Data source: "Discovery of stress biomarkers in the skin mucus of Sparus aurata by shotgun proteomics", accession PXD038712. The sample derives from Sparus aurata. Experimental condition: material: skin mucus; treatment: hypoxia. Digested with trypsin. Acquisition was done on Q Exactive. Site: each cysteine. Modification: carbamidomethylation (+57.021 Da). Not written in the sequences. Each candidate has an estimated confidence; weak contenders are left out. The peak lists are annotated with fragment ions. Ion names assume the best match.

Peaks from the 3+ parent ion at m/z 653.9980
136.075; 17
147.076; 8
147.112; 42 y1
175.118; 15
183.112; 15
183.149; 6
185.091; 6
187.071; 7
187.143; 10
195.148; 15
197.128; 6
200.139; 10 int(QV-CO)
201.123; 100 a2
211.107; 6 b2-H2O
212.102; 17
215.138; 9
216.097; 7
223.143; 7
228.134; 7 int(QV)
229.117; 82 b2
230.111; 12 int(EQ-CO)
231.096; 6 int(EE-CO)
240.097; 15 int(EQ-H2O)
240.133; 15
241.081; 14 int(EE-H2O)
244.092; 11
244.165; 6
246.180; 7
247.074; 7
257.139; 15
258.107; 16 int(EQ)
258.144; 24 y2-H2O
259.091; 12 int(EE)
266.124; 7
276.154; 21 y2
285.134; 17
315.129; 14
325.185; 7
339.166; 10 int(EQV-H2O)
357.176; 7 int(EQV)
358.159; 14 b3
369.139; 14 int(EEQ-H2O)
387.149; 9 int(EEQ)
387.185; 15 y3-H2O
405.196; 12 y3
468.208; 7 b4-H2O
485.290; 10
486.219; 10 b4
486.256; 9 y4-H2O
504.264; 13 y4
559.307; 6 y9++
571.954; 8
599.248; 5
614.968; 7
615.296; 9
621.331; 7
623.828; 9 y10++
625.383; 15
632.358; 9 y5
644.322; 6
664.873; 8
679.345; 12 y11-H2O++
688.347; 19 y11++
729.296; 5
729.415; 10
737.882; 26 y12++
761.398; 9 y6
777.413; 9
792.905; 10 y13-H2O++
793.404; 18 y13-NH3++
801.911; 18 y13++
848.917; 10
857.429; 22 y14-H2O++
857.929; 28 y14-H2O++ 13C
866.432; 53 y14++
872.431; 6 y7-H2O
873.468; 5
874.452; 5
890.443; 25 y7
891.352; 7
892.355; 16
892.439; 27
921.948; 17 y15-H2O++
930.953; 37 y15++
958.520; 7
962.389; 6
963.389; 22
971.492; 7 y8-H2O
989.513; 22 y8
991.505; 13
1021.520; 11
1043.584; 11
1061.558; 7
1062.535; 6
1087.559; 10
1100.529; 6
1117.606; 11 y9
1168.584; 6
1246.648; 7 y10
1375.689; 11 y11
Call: VEEQVEEKVEEKVEEK
Confidence: firm, 99%
Lower-ranked matches: n/a
PTMs: none
Matched intensity: 62%
Bonds covered: 15 of 15
From protein: Keratin, type II cytoskeletal 8-like (LOC115583920, A0A671XHD7)
Position in protein: 562-577
Species: Sparus aurata
Measured neutral mass: 1958.972 Da
Order not shown by the fragments: none